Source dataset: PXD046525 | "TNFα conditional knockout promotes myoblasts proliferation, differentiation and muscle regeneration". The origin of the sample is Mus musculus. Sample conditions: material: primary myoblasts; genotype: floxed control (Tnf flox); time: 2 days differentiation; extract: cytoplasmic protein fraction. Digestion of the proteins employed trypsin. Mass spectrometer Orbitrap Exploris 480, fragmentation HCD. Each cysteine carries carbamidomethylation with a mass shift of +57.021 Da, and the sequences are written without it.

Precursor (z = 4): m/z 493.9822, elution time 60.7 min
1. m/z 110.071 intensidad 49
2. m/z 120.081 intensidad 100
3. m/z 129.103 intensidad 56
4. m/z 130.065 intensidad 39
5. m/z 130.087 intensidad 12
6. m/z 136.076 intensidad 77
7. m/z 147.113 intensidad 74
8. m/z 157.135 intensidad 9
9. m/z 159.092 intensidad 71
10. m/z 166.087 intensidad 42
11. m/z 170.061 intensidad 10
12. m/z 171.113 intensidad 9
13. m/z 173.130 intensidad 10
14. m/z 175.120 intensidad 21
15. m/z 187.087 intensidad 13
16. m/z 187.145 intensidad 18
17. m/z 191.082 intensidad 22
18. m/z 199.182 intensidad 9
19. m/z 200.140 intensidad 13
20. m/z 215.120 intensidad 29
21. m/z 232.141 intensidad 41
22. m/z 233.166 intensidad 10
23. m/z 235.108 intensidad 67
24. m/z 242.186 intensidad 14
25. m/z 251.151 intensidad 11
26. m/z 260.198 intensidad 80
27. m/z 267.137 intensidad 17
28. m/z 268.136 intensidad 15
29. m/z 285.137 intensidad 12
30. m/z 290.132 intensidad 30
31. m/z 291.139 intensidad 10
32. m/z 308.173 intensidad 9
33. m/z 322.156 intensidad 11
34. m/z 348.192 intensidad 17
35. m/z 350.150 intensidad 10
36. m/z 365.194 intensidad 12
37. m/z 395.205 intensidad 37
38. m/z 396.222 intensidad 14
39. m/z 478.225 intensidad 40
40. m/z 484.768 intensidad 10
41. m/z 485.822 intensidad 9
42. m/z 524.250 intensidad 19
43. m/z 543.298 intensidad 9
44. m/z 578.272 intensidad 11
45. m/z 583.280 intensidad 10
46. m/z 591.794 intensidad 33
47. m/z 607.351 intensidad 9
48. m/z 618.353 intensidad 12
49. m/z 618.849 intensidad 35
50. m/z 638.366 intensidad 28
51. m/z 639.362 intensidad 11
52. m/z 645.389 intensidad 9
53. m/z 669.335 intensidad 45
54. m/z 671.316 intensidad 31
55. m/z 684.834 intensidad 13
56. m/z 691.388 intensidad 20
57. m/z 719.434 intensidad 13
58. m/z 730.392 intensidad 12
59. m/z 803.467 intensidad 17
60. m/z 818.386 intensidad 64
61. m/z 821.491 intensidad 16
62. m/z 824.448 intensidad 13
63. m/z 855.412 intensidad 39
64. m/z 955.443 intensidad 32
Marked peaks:
y1 175.120
y2 232.141
y3 395.205
y4 524.250
y5 671.316
y6 818.386
y7 955.443
y7^2 478.225
y9^2 591.794
y10^2 684.834
b9^2 578.272
y9-NH3^2 583.280
int NIH 365.194
imm H 110.071
imm F 120.081
imm Y 136.076
imm W 159.092
Peptide: MKEESWNIHFFEYGR
P(correct): 0.99
PTMs: none | Chemical formula: C91H125N23O25S | Calculated monoisotopic mass: 1971.8938 Da | Precursor mass error: +3.0 ppm | Bonds covered: 9 of 14 | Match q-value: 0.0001 | Protein: TBC1 domain family member 9B (Tbc1d9b, Q5SVR0) | Position in protein: 478-492 | Species: Mus musculus | Observed mass: 1971.900 Da